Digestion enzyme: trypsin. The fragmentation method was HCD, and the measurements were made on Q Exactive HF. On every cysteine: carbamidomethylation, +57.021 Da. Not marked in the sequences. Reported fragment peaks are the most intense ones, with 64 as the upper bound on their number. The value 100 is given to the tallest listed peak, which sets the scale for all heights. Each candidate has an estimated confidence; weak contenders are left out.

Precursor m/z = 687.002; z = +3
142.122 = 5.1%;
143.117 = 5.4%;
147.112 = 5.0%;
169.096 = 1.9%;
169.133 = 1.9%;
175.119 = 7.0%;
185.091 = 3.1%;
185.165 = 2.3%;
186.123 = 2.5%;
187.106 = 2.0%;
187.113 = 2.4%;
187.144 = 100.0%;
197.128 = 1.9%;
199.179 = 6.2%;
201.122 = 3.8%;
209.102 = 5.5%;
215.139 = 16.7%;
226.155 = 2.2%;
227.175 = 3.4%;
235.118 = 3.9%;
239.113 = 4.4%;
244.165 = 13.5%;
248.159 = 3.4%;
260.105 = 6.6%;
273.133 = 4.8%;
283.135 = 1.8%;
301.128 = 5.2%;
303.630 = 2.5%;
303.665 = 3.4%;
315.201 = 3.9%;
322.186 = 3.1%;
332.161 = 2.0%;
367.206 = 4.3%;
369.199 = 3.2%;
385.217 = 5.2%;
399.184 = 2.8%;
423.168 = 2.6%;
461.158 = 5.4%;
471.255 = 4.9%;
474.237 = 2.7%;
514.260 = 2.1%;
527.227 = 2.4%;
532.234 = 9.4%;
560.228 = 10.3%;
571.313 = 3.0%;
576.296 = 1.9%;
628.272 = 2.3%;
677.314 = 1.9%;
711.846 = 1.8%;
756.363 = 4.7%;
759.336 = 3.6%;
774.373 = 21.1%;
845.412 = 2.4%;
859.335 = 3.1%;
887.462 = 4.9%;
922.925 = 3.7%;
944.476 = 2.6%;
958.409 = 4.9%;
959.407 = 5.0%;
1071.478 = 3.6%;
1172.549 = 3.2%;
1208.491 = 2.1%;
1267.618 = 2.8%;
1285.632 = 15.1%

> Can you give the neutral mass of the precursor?
The value is 2057.984 Da, the product of (m/z − 1.00728) and 3.

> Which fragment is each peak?
y1 at 147.112; y2 at 248.159; y3 at 385.217; y4 at 514.260; y5 at 677.314; y7 at 887.462; y12^2+ at 711.846; y15^2+ at 922.925; b2 at 215.139; b4 at 474.237; b6 at 774.373; b10 at 1172.549; b11 at 1285.632; y3-18 at 367.206; b2-18 at 197.128; b6-18 at 756.363; b11-18 at 1267.618; a2 at 187.144; internal SV-18 at 169.096; internal PS at 185.091; internal SV at 187.106; internal HP at 235.118; internal HT at 239.113; internal VC at 260.105; internal YH-28 at 273.133; internal YH at 301.128; internal PSVD at 399.184; internal VCY at 423.168; internal CYH at 461.158; internal PYEH at 527.227; internal VCYH at 560.228; internal PYEHT at 628.272

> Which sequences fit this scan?
TIVCYHPSVDIPYEHTK (confidence 99%)

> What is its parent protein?
Large ribosomal subunit protein mL42 (MRPL42, Q9Y6G3, Homo sapiens), residues 57 to 73.

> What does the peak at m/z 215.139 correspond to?
mz=215.139; ion=b2; description=the first 2 residues (TI), charge 1+

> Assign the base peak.
m/z 187.144 is a2: the first 2 residues (TI), charge 1+, minus CO.